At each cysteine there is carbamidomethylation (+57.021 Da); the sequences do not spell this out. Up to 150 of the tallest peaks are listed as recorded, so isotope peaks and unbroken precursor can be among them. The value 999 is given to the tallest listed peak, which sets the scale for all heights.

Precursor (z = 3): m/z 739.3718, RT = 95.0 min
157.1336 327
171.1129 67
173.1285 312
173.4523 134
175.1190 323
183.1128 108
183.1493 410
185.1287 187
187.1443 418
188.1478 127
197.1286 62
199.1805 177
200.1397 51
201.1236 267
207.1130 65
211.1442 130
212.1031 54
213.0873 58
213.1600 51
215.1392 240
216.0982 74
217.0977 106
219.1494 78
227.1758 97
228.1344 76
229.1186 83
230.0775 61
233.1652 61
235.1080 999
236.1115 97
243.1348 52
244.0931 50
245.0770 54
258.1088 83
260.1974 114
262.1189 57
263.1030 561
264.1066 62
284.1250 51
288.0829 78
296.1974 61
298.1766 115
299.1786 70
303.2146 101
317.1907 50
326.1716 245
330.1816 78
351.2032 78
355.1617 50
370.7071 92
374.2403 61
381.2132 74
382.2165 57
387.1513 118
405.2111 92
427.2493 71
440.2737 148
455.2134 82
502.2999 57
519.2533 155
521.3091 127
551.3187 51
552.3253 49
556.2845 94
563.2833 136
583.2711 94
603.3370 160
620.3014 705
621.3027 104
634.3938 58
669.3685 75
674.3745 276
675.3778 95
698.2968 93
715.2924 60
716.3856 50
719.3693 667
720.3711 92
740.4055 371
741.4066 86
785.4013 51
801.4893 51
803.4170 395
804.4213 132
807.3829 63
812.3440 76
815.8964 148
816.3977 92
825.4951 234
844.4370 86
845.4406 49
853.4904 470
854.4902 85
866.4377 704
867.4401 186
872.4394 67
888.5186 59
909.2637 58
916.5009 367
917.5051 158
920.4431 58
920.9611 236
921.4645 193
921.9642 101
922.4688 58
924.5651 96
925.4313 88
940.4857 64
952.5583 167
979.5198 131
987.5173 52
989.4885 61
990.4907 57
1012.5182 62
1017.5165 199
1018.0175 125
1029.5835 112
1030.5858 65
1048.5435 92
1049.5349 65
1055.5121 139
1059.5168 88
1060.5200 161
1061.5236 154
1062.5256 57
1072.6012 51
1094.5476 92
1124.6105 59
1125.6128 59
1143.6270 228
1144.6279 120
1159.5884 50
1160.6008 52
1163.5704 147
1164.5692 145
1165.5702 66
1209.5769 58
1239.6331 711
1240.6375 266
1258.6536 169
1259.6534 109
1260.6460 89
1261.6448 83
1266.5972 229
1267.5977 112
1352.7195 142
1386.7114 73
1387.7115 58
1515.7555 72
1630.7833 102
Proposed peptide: DFIPIDEQDNLLEAYHKR
Certainty: 0.99
Molecular formula: C99H150N26O32
Calculated mass: 2215.0909 Da
Precursor error: +1.2 ppm
Share of listed intensity explained: 32%
Taxon: Fusobacterium nucleatum
Precursor neutral mass: 2215.094 Da
Fragment assignments:
mz,ion
175.1190,y1
303.2146,y2
440.2737,y3
603.3370,y4
674.3745,y5
803.4170,y6
916.5009,y7
1029.5835,y8
1143.6270,y9
1258.6536,y10
1386.7114,y11
1515.7555,y12
1630.7833,y13
815.8964,y13++
872.4394,y14++
920.9611,y15++
263.1030,b2
785.4013,y6-H2O
1125.6128,y9-H2O
807.3829,y13-NH3++
235.1080,a2
326.1716,internal PID
455.2134,internal PIDE
583.2711,internal PIDEQ
698.2968,internal PIDEQD
236.1115,a2 iso1
264.1066,b2 iso1
675.3778,y5 iso1
804.4213,y6 iso1
816.3977,y13++ iso1
917.5051,y7 iso1
921.4645,y15++ iso1
921.9642,y15++ iso2
922.4688,y15++ iso3
1030.5858,y8 iso1
1144.6279,y9 iso1
1259.6534,y10 iso1
1260.6460,y10 iso2
1261.6448,y10 iso3
1387.7115,y11 iso1

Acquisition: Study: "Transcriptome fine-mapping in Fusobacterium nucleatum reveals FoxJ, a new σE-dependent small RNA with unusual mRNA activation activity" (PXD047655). This one is from Fusobacterium nucleatum subsp. nucleatum ATCC 23726. Conditions of this sample: strain: ATCC 23726; material: cells; genome: NZ_CP028109.1. enzyme=trypsin. Recorded with HCD fragmentation (instrument: Orbitrap Fusion).